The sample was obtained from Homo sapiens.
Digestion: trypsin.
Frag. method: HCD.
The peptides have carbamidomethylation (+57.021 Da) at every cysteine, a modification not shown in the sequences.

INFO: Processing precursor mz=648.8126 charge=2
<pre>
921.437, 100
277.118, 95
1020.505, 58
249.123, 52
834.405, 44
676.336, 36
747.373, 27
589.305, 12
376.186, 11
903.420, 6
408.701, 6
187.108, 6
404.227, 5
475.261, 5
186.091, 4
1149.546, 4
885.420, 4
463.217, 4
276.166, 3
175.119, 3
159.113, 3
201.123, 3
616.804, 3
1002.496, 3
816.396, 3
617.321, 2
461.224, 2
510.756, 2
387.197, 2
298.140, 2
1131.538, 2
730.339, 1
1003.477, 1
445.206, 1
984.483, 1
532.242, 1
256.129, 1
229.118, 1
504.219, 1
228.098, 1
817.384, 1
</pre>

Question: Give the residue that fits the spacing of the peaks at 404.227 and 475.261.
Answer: Gap of 71.034 observed, consistent with residue mass 71.037 for alanine (A).

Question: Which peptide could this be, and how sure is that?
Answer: FEVSSASNAQTR (confidence 99%)

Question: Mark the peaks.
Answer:
y1 175.119
y2 276.166
y3 404.227
y4 475.261
y5 589.305
y6 676.336
y7 747.373
y8 834.405
y9 921.437
y9²⁺ 461.224
y10 1020.505
y10²⁺ 510.756
y11 1149.546
b2 277.118
b3 376.186
b4 463.217
y3-NH3 387.197
y8-H2O 816.396
y8-NH3 817.384
y8-H2O²⁺ 408.701
y9-H2O 903.420
y10-H2O 1002.496
y10-NH3 1003.477
y11-H2O 1131.538
b4-H2O 445.206
b5-H2O 532.242
a2 249.123
VS-CO internal 159.113
VS internal 187.108
EV-CO internal 201.123
EV internal 229.118

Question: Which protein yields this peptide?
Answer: Extracellular matrix organizing protein FRAS1 (FRAS1, Q86XX4), residues 1435 to 1446.

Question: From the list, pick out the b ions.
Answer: b2, b3 and b4.

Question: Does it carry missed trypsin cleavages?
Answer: No site was missed.